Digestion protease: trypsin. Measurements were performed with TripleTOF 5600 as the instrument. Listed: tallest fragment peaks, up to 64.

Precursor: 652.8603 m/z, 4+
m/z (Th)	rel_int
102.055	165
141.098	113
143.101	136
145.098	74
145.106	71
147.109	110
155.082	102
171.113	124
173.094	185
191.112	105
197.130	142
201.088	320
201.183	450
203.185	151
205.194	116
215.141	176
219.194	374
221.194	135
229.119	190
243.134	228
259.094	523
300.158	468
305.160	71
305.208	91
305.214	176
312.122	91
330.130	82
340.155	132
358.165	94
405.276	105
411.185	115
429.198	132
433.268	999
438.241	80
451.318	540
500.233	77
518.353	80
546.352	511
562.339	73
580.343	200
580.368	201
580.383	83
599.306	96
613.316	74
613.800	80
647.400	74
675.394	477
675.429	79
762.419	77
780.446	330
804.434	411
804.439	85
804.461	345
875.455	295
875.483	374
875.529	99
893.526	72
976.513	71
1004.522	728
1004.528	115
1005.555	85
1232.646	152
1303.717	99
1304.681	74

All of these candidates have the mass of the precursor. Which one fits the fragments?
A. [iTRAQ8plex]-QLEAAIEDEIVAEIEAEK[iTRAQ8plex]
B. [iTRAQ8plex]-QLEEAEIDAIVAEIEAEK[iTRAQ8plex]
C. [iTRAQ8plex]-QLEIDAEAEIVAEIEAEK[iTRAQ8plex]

Candidate B. Series b and y, matched ions: 7 for A, 11 for B and 7 for C.

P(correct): 99%
Explained peaks: 433.268 (b1), 1004.522 (b6), 451.318 (y1), 546.352 (b2), 675.394 (b3), 300.158 (internal IDA), 875.483 (b5), 780.446 (y4), 580.368 (y2), 305.214 (whole tag), 102.055 (immonium E), 1232.646 (b8), 429.198 (internal AEID), 405.276 (a1), 875.529 (y5-H2O), 1005.555 (y6-NH3), 804.439 (b4), 330.130 (internal EEA), 518.353 (a2), 762.419 (y4-H2O), 647.400 (a3), 562.339 (y2-H2O), 893.526 (y5)